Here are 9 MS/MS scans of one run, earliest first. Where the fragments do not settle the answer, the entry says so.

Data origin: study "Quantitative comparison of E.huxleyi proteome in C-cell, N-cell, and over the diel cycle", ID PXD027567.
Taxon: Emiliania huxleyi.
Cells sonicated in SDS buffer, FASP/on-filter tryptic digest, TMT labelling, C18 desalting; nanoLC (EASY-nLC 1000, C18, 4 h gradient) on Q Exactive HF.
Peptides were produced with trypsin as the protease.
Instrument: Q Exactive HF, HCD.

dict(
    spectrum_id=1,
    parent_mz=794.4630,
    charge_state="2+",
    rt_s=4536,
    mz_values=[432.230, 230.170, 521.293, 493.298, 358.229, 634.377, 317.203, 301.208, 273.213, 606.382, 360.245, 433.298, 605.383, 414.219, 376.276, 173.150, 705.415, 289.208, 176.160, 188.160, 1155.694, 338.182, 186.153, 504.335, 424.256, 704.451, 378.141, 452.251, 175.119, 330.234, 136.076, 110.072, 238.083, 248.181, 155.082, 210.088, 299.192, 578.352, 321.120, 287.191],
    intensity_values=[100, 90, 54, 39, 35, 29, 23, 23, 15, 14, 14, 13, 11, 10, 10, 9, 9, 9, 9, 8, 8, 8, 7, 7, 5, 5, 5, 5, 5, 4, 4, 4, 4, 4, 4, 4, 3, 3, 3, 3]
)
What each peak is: 230.170 is intact tag, 289.208 is a1, 317.203 is b1, 376.276 is y1, 414.219 is b2-18, 432.230 is b2, 433.298 is y2, 452.251 is int(PPTGV), 504.335 is y3, 578.352 is y10^2, 605.383 is y4, 606.382 is y4 13C, 704.451 is y5, 1155.694 is y10
Peptide matches: {"(tmt)-SDPPTGVVTAGK(tmt) picked at isotope +1": 0.99}
Molecular formula: C64[13C]8H121N15[15N]2O22
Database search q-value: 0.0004
Neutral mass: 1586.911 Da (M+1 peak)

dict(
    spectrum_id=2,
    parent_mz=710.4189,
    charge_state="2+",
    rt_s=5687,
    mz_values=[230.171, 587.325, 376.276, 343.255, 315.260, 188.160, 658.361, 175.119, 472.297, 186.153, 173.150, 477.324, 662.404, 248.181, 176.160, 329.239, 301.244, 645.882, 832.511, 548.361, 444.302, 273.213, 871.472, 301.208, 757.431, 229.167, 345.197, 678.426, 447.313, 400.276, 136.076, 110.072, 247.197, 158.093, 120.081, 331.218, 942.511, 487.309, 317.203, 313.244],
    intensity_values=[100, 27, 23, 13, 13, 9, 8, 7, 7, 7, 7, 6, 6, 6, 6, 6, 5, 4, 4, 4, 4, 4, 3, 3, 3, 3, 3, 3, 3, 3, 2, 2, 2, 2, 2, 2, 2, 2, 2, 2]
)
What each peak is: 230.171 is intact tag, 315.260 is a1, 343.255 is b1, 376.276 is y1, 444.302 is a2, 472.297 is b2, 477.324 is y2, 548.361 is y3, 587.325 is b3, 658.361 is b4, 662.404 is y4, 757.431 is b5, 832.511 is y6, 871.472 is b6, 942.511 is b7
Peptide matches: {"(tmt)-LEDAVNATK(tmt) picked at isotope +1": 0.99}
Molecular formula: C56[13C]8H109N13[15N]2O20
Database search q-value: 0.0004
Source protein: Chaperonin GroEL, chloroplastic (groEL, Q4G3D5)
Neutral mass: 1418.823 Da (M+1 peak)

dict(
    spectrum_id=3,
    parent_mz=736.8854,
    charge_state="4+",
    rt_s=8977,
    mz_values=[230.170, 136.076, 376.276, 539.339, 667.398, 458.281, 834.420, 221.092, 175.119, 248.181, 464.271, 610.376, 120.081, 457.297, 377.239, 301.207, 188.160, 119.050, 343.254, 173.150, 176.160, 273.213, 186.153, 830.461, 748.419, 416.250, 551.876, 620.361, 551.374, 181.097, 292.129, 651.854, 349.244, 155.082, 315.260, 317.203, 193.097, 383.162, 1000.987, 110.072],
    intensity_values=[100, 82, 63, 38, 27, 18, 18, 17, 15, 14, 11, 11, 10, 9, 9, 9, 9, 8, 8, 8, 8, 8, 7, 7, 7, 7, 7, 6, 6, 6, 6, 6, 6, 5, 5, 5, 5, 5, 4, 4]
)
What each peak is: 120.081 is immonium F, 136.076 is immonium Y, 155.082 is int(PG), 193.097 is int(YG-28), 221.092 is int(YG), 230.170 is intact tag, 292.129 is int(YGA), 349.244 is a1, 376.276 is y1, 377.239 is b1, 464.271 is b2, 539.339 is y2, 610.376 is y3, 651.854 is b11^2, 667.398 is y4, 830.461 is y5, 834.420 is b6
Peptide matches: {"(tmt)-FSPSGEIAGARPGENQN(deam)GIYGAYK(tmt) picked at isotope +2": 0.70, "(tmt)-FSPSGEIAGARPGEN(deam)QNGIYGAYK(tmt) picked at isotope +2": 0.15, "none of these": 0.15}
Source protein: Major facilitator superfamily (MFS) profile domain-containing protein (EMIHUDRAFT_440685, R1FAZ1)
Neutral mass: 2943.512 Da (M+2 peak)

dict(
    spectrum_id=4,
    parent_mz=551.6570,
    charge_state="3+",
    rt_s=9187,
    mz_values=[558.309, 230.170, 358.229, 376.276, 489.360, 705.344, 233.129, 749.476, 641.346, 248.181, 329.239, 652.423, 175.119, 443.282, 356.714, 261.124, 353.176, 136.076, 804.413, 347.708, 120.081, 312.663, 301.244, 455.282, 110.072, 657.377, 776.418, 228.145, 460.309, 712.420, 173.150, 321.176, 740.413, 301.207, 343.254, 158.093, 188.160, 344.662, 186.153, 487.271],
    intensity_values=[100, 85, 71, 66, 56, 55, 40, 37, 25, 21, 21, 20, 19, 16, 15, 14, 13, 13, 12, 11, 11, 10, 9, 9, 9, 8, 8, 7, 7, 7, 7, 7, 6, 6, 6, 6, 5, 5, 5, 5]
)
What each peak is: 136.076 is immonium Y, 230.170 is intact tag, 233.129 is int(PY-28), 261.124 is int(PY), 301.244 is a1, 329.239 is b1, 376.276 is y1, 443.282 is b2, 489.360 is y2, 558.309 is b3, 641.346 is b4-64, 652.423 is y3, 705.344 is b4, 740.413 is b5-64, 749.476 is y4, 776.418 is a5, 804.413 is b5
Peptide matches: {"(tmt)-VNDM(ox)VVPYLK(tmt) picked at isotope +1": 0.99}
Molecular formula: C70[13C]8H128N14[15N]2O20S
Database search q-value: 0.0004
Neutral mass: 1651.949 Da (M+1 peak)

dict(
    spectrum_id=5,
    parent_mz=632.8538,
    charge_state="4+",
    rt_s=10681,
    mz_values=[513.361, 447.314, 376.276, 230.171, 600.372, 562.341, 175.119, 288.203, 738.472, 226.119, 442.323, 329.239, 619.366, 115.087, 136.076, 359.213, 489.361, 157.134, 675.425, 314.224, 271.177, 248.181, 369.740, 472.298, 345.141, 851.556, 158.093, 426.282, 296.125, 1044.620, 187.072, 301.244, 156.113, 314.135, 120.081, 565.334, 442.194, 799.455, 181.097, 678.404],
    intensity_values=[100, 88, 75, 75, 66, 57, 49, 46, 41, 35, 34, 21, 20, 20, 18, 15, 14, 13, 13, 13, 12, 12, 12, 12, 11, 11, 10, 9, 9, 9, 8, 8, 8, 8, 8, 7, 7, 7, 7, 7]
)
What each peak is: 187.072 is int(DA), 226.119 is int(PQ), 230.171 is intact tag, 296.125 is int(DPT-18), 301.244 is a1, 314.135 is int(DPT), 329.239 is b1, 345.141 is int(TDQ), 376.276 is y1, 442.194 is int(PTDQ), 442.323 is b2, 447.314 is y2, 513.361 is b3, 562.341 is y3, 675.425 is y4, 738.472 is b5, 851.556 is b6
Peptide matches: {"(tmt)-VLAPQLVGM(ox)DPTDQAAIDAK(tmt) picked at isotope +1": 0.90}
Molecular formula: C105[13C]8H189N25[15N]2O35S
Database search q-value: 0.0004
Neutral mass: 2527.386 Da (M+1 peak)

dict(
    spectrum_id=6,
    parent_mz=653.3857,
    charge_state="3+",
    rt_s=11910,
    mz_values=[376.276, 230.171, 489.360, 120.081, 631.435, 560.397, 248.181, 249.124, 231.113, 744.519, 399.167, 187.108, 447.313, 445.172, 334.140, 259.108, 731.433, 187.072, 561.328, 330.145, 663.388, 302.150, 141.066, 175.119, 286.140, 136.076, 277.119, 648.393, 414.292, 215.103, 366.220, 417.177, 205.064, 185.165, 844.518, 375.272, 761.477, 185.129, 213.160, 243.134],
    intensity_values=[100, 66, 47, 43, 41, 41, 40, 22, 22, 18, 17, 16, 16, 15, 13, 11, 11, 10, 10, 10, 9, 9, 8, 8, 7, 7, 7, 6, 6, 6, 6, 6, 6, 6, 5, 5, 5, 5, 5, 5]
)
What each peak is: 120.081 is immonium F, 230.171 is intact tag, 376.276 is y1, 414.292 is b2, 447.313 is y2, 561.328 is b3, 663.388 is y4, 731.433 is b5, 844.518 is b6
Peptide matches: {"(tmt)-LAM(ox)IGLMGFLSEAK(tmt) picked at isotope +3": 0.90}
Molecular formula: C83[13C]8H153N17[15N]2O23S2
Source protein: Light harvesting protein (Lhcf15_1, R1CMT6)
Neutral mass: 1957.135 Da (M+3 peak)

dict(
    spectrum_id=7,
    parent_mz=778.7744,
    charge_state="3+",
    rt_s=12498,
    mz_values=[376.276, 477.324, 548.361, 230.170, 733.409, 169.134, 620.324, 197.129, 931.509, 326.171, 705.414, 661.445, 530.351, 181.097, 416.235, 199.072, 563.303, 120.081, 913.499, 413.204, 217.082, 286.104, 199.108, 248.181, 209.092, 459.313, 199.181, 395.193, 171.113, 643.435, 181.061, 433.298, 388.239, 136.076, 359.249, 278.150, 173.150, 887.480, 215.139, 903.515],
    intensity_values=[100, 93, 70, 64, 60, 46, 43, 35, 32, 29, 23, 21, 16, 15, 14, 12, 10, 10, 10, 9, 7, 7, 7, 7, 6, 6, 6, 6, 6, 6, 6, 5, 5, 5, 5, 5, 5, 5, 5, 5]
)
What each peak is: 120.081 is immonium F, 169.134 is int(PV-28), 171.113 is int(GL), 181.097 is int(PT-18), 197.129 is int(PV), 199.072 is int(ES-18), 199.108 is int(PT), 217.082 is int(ES), 230.170 is intact tag, 326.171 is int(PVE), 359.249 is y1-17, 376.276 is y1, 388.239 is a2, 413.204 is int(PVES), 416.235 is b2, 459.313 is y2-18, 477.324 is y2, 530.351 is y3-18, 548.361 is y3, 563.303 is b3, 620.324 is b4, 643.435 is y4-18, 661.445 is y4, 705.414 is a5, 733.409 is b5, 903.515 is a7, 913.499 is b7-18, 931.509 is b7
Peptide matches: {"(tmt)-GEFGLPTPVESSELLATK(tmt) picked at isotope +1": 0.99}
Molecular formula: C100[13C]8H175N21[15N]2O33
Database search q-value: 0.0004
Neutral mass: 2333.301 Da (M+1 peak)

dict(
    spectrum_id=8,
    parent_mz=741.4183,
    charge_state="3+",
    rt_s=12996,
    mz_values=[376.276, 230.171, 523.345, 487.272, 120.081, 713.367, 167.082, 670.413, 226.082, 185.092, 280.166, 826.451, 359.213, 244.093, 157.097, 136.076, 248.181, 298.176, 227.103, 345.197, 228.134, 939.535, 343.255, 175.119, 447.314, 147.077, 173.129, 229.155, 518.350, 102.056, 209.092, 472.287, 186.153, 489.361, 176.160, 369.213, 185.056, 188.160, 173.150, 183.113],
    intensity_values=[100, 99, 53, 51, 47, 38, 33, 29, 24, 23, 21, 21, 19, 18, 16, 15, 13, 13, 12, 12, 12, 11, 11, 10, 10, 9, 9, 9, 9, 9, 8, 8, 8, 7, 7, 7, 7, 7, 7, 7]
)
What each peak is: 102.056 is immonium E, 120.081 is immonium F, 157.097 is int(PS-28), 167.082 is int(PS-18), 185.092 is int(PS), 209.092 is int(PE-18), 226.082 is int(NE-18), 227.103 is int(PE), 228.134 is int(LN), 230.171 is intact tag, 244.093 is int(NE), 280.166 is int(PSL-18), 298.176 is int(PSL), 359.213 is b1, 369.213 is int(PSLA), 376.276 is y1, 487.272 is b2, 523.345 is y2, 670.413 is y3, 713.367 is b4, 826.451 is b5, 939.535 is b6
Peptide matches: {"(tmt)-EQPELLNEPSLAFFK(tmt) picked at isotope +2": 0.98}
Molecular formula: C98[13C]8H164N20[15N]2O29
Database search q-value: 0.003
Source protein: Hsp70-interacting protein N-terminal domain-containing protein (EMIHUDRAFT_447541, R1G853)
Neutral mass: 2221.233 Da (M+2 peak)

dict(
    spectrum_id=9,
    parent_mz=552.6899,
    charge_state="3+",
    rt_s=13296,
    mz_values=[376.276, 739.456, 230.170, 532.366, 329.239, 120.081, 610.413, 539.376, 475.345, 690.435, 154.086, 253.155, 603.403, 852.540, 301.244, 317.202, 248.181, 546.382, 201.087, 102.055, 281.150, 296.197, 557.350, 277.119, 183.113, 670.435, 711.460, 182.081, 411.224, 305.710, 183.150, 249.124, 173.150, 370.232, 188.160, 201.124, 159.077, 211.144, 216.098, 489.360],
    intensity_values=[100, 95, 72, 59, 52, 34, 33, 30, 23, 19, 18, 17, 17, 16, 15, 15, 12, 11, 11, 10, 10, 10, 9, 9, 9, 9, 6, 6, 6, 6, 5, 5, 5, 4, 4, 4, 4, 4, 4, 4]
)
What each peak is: 102.055 is immonium E, 159.077 is int(SA), 183.113 is int(LS-18), 183.150 is int(PL-28), 201.087 is int(AE), 201.124 is int(LS), 211.144 is int(PL), 216.098 is int(SAG), 230.170 is intact tag, 301.244 is a1, 329.239 is b1, 376.276 is y1, 411.224 is int(PLAE), 475.345 is y2, 532.366 is y3, 539.376 is b3, 603.403 is y4, 610.413 is b4, 690.435 is y5, 711.460 is a5, 739.456 is b5, 852.540 is b6
Peptide matches: {"(tmt)-VPLAELLSAGVK(tmt) picked at isotope +1": 0.99}
Molecular formula: C71[13C]8H137N15[15N]2O20
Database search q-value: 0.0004
Neutral mass: 1655.048 Da (M+1 peak)